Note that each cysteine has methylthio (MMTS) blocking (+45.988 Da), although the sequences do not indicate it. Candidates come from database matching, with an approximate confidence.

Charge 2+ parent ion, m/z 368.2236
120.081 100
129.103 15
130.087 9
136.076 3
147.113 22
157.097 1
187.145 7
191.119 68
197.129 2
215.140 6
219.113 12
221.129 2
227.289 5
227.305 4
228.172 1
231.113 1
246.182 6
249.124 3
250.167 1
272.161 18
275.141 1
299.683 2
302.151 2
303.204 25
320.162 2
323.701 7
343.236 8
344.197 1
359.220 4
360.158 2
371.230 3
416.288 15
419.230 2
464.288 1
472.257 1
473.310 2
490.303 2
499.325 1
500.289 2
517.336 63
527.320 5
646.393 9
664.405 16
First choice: AFTLGVK, probability 99%
Mods: none | Formula: C35H58N8O9 | Precursor mass error: -0.0 ppm | Precursor neutral mass: 734.433 Da | Cleavage: one end was not made by the enzyme
Annotation: y1 at 147.113; y2 at 246.182; y3 at 303.204; y4 at 416.288; y5 at 517.336; y6 at 664.405; b2 at 219.113; b3 at 320.162; y1-H2O at 129.103; y1-NH3 at 130.087; y2-H2O at 228.172; y5-H2O at 499.325; y5-H2O^2 at 250.167; y6-H2O at 646.393; y6-H2O^2 at 323.701; b3-H2O at 302.151; b5-H2O at 472.257; a2 at 191.119; precursor-H2O^2 at 359.220; internal GV at 157.097; internal TL-CO at 187.145; internal TL-H2O at 197.129; internal TL at 215.140; internal FT-CO at 221.129; internal FT-H2O at 231.113; internal FT at 249.124; internal TLG at 272.161; internal TLGV at 371.230; internal FTLG at 419.230; imm(F) at 120.081

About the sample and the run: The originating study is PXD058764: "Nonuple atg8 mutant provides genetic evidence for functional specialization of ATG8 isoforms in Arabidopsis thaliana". The sample comes from Arabidopsis thaliana. Sample details: strain: Col-0; material: seedlings, 7-day-old; extract: streptavidin pull-down of biotinylated proteins, on-bead trypsin digest. The sample was digested using trypsin. The instrument in this experiment was Orbitrap Exploris 480; ions were fragmented by HCD.